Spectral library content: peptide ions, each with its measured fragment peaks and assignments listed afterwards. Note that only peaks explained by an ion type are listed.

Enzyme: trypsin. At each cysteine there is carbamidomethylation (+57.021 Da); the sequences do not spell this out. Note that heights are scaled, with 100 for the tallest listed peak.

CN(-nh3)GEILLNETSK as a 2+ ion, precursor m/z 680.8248
102.055 10 immonium E
129.102 24 y1-H2O
130.086 7 y1-NH3
147.112 13 y1
187.071 6 internal GE
200.139 4 internal LN-CO
215.139 12 internal EI-CO
226.081 6 internal NE-H2O
227.175 4 internal IL
228.134 16 internal LN
234.144 12 y2
241.027 6 b2-NH3
243.133 12 internal EI
244.092 10 internal NE
258.054 75 b2
300.155 3 internal GEI
315.075 55 b3
335.192 16 y3
357.177 7 internal LNE
416.122 9 a4
426.108 7 b4-H2O
444.117 100 b4
446.224 4 y4-H2O
464.235 9 y4
557.202 22 b5
561.251 3 y5-NH3
578.278 30 y5
691.360 45 y6
804.444 57 y7
917.529 19 y8
1103.594 4 y10
Posterior probability: 90%

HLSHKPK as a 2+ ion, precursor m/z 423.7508
110.071 100 immonium H
129.102 70 y1-H2O
130.086 6 y1-NH3
147.113 33 y1
223.155 64 a2
225.098 63 internal SH
226.155 24 y2-H2O
244.165 96 y2
251.150 62 b2
266.161 43 internal HK
302.172 6 b5++
320.171 6 b3-H2O
338.182 9 b3
350.698 7 b6++
353.193 40 internal SHK
372.260 8 y3
414.745 7 prec-H2O++
466.277 18 internal LSHK
475.240 6 b4
596.352 32 y5
603.334 25 b5
709.437 10 y6
Posterior probability: 99%